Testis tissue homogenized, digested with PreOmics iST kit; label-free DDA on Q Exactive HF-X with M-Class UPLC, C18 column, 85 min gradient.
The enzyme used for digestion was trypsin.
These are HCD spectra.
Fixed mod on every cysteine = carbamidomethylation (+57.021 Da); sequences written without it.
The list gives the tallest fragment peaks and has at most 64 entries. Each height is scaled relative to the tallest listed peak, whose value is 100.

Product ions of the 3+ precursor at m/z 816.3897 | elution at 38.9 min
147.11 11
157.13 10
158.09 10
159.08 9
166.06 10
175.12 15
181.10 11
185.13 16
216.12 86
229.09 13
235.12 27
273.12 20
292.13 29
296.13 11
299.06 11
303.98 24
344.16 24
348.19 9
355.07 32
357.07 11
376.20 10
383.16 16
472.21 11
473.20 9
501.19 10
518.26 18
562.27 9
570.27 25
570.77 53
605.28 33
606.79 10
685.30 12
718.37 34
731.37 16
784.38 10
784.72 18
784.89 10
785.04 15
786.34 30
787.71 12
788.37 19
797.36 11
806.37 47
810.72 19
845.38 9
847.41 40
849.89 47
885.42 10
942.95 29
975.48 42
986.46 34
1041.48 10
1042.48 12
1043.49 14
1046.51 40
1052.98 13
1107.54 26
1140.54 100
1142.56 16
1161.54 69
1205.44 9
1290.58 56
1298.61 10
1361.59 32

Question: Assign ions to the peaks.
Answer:
  157.13 a2
  158.09 y1-NH3
  159.08 internal-SA
  175.12 y1
  185.13 b2
  292.13 internal-YQ
  348.19 b3
  376.20 y4
  472.21 internal-PSESA
  562.27 y12-NH3²⁺
  570.27 y6
  570.77 y12²⁺
  685.30 y7
  731.37 b7-H2O
  786.34 y8
  797.36 y17-H2O²⁺
  806.37 y17²⁺
  810.72 precursor-NH3³⁺
  849.89 y18²⁺
  885.42 y9
  942.95 y20²⁺
  986.46 y10
  1041.48 y22-H2O²⁺
  1043.49 y11
  1140.54 y12
  1290.58 b13-NH3
  1298.61 y14

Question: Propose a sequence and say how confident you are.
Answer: IAYQSSVSPSESAPGTVTN[Deamidated]GHGGSR
Confidence: 0.99

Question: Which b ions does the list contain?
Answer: b2 and b3.

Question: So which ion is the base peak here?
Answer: That peak, m/z 1140.54, is y12: the last 12 residues (PGTVTNGHGGSR), charge 1+.